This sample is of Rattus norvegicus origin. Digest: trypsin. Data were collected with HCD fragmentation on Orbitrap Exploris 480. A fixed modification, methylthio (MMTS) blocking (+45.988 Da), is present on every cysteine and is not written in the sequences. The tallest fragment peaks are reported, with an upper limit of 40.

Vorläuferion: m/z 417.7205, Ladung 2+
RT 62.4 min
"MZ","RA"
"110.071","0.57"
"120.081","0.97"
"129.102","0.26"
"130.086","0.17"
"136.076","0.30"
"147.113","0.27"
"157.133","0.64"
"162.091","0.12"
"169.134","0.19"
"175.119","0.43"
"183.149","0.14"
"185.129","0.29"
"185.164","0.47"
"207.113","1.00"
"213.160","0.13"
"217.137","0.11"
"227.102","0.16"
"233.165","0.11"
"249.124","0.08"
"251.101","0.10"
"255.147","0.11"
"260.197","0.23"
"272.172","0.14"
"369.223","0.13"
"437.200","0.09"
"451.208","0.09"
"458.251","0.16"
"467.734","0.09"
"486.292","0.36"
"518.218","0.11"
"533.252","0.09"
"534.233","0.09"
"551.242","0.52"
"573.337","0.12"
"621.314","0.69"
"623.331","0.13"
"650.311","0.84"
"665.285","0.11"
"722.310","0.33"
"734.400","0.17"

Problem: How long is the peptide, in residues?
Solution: It has 7 residues.

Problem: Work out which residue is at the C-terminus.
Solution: Residue: arginine (R).

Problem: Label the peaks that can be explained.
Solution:
* 175.119 = y1 +R
* 437.200 = y3 +CL
* 551.242 = y4 +N
* 650.311 = y5 +V
* 185.129 = b2 +AL
* 157.133 = a2

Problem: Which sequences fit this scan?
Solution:
- ALVNCLR: probable
Likely co-fragmented peptide: IGFCPPR/2 at m/z 418.20, with y2 272.172, y3 369.223, y4 518.218, y5 665.285, y6 722.310